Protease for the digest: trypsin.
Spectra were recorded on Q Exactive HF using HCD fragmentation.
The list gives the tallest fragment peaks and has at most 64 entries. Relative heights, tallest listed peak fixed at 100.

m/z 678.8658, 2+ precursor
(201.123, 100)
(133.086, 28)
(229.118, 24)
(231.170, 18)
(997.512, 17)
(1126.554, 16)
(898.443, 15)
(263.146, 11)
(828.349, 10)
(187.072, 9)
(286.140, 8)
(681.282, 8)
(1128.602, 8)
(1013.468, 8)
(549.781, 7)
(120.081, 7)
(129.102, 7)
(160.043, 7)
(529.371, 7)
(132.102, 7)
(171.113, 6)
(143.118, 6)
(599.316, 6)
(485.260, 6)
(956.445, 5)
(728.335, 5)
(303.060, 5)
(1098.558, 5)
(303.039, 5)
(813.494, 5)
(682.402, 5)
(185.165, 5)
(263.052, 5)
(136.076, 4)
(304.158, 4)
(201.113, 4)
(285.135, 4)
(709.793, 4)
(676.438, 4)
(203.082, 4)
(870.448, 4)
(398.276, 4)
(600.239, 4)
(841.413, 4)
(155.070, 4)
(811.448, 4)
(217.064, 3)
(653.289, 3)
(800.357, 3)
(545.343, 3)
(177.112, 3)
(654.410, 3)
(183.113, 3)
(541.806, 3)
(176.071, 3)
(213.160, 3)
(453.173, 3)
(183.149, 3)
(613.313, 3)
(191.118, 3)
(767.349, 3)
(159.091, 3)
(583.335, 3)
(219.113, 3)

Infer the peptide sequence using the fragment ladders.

The precursor at m/z 678.8658 with charge 2+ has a neutral mass of 1355.717 Da.

Reading from the C-terminal end, the y series starts at water plus a proton (19.018):
y1 132.102: +113.084 = L/I
y2 231.170: +99.068 = V
y 529.371: +298.201 = a gap, not read here
y 676.438: +147.067 = F
y 813.494: +137.056 = H
y 1128.602: +315.108 = a gap that may be E + W (this step gives no order)
The whole peptide (MH+) lies 228.12 above the last y ion, matching a gap that may be D + L/I, or E + V (this step gives no order)

We read the b series from the N-terminus, starting from a proton (1.007):
b2 229.118: +228.111 = a gap that may be D + L/I, or E + V, or M + P (this step gives no order)
b3 286.140: +57.022 = G
b 681.282: +395.142 = a gap, not read here
b 828.349: +147.067 = F
b 956.445: +128.096 = K
b 1013.468: +57.023 = G
b 1126.554: +113.086 = L/I
Spacing between the final b ion and MH+ minus water: 212.16 = a gap that may be L/I + V (this step gives no order)

From b 286.140, y 813.494 and the neutral mass: 258.10 = a gap consistent with E + E

What the steps support is (228.111 Da)G(258.10 Da)HFKGLVL; they leave the rest open. L = Leu or Ile.

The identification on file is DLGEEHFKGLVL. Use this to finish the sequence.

DL accounts for the 228.111 gap (calc. 228.111).
EE accounts for the 258.10 gap (calc. 258.085).
Whole peptide: calculated 1355.709 Da, measured 1355.717.

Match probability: 99%
Ions assigned: 120.081 -> imm(F), 132.102 -> y1, 143.118 -> int. LG-CO, 171.113 -> int. LG, 187.072 -> int. GE, 201.123 -> a2, 213.160 -> y2-H2O, 229.118 -> b2, 231.170 -> y2, 285.135 -> int. HF, 286.140 -> b3, 398.276 -> int. KGLV, 453.173 -> int. GEEH, 529.371 -> y5, 613.313 -> b11²⁺, 653.289 -> a6, 676.438 -> y6, 681.282 -> b6, 800.357 -> a7, 813.494 -> y7, 828.349 -> b7, 956.445 -> b8, 1013.468 -> b9, 1098.558 -> a10, 1126.554 -> b10, 1128.602 -> y10